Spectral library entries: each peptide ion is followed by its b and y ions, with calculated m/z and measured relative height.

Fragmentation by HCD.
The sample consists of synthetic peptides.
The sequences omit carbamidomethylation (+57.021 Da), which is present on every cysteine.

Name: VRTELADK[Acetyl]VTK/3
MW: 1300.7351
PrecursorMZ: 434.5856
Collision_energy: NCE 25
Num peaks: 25
147.113 11 y1
243.637 8 b4++
248.160 21 y2
256.177 4 b2
259.171 3 y4++
300.179 8 b5++
316.684 10 y5++
335.698 5 b6++
347.229 17 y3
352.203 16 y6++
357.224 3 b3
393.211 1 b7++
408.745 3 y7++
478.264 5 b8++
486.267 100 b4
517.334 25 y4
578.322 5 b10++
599.351 81 b5
601.841 4 y10++
632.361 99 y5
670.388 13 b6
703.398 67 y6
785.415 5 b7
816.483 5 y7
955.521 6 b8

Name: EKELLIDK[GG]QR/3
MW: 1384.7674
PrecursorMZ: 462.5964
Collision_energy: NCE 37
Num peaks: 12
175.119 20 y1
258.145 13 b2
273.161 2 y3++
303.178 26 y2
330.675 1 y4++
387.187 11 b3
500.271 14 b4
545.315 45 y3
613.356 10 b5
660.342 100 y4
773.426 27 y5
886.510 4 y6

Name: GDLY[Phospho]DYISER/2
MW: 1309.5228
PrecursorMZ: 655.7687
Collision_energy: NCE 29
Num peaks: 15
173.056 4 b2
175.119 20 y1
286.140 23 b3
304.162 6 y2
391.194 100 y3
504.278 43 y4
529.169 15 b4
569.744 75 y8++
644.196 7 b5
667.341 40 y5
782.368 87 y6
807.260 6 b6
1007.376 5 b8
1025.398 97 y7
1138.482 7 y8

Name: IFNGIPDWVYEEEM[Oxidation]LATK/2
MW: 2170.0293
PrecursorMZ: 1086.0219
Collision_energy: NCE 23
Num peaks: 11
248.160 5 y2
319.198 5 y3
375.203 5 b3
432.224 43 b4
545.308 100 b5
813.871 24 y13++
955.946 11 y16++
966.445 5 y8
1129.508 19 y9
1228.577 8 y10
1626.736 86 y13

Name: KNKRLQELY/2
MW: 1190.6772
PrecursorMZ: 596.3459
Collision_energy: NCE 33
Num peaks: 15
182.081 23 y1
243.145 5 b2
295.165 12 y2
371.240 1 b3
384.746 9 b6++
449.267 49 b7++
505.809 100 b8++
527.341 6 b4
532.298 7 y8++
768.484 20 b6
821.452 8 y6
897.526 28 b7
949.547 19 y7
1010.611 8 b8
1063.589 30 y8